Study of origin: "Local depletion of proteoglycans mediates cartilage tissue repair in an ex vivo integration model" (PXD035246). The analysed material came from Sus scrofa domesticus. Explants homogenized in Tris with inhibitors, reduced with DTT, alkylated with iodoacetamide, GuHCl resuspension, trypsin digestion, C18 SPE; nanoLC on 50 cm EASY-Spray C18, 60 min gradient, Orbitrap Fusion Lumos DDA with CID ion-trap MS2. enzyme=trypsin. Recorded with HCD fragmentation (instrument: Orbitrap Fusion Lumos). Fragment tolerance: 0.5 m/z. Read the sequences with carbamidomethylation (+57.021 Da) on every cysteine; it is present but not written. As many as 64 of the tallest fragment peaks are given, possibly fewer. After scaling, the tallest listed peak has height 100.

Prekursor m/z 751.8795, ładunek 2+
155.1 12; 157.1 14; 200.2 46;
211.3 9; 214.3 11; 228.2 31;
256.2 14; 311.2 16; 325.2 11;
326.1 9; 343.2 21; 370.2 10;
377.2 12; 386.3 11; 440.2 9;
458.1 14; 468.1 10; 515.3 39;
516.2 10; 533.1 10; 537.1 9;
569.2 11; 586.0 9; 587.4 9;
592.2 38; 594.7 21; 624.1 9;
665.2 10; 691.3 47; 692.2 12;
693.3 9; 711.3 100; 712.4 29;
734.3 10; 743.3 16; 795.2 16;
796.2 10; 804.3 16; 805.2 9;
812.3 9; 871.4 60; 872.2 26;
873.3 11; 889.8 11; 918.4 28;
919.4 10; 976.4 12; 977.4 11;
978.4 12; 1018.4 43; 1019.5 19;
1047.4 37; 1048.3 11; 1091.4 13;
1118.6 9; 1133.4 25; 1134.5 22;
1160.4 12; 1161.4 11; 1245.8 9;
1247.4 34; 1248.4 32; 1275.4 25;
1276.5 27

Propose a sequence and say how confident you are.
VGVNDFCPVGFGVK(+8.01) (secure, 99%)

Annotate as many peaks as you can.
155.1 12 y1; 157.1 14 b2; 200.2 46 ?;
211.3 9 ?; 214.3 11 ?; 228.2 31 a3;
256.2 14 b3; 311.2 16 y3; 325.2 11 ?;
326.1 9 ?; 343.2 21 ?; 370.2 10 b4;
377.2 12 ?; 386.3 11 ?; 440.2 9 y4-H2O;
458.1 14 y4; 468.1 10 b5-NH3; 515.3 39 y5;
516.2 10 y5 isotope; 533.1 10 ?; 537.1 9 ?;
569.2 11 ?; 586.0 9 ?; 587.4 9 ?;
592.2 38 ?; 594.7 21 ?; 624.1 9 ?;
665.2 10 ?; 691.3 47 ?; 692.2 12 ?;
693.3 9 ?; 711.3 100 y7; 712.4 29 y7 isotope;
734.3 10 ?; 743.3 16 ?; 795.2 16 ?;
796.2 10 ?; 804.3 16 ?; 805.2 9 ?;
812.3 9 ?; 871.4 60 y8; 872.2 26 y8 isotope;
873.3 11 ?; 889.8 11 ?; 918.4 28 ?;
919.4 10 ?; 976.4 12 ?; 977.4 11 ?;
978.4 12 ?; 1018.4 43 y9; 1019.5 19 y9 isotope;
1047.4 37 ?; 1048.3 11 ?; 1091.4 13 ?;
1118.6 9 ?; 1133.4 25 y10; 1134.5 22 y10 isotope;
1160.4 12 ?; 1161.4 11 ?; 1245.8 9 ?;
1247.4 34 y11; 1248.4 32 y11 isotope; 1275.4 25 ?;
1276.5 27 ?

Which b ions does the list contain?
b2, b3 and b4.

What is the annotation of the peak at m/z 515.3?
That peak, m/z 515.3, is y5: the last 5 residues (GFGVK), charge 1+.

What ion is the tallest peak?
For m/z 711.3, the assignment is y7: the last 7 residues (PVGFGVK), charge 1+.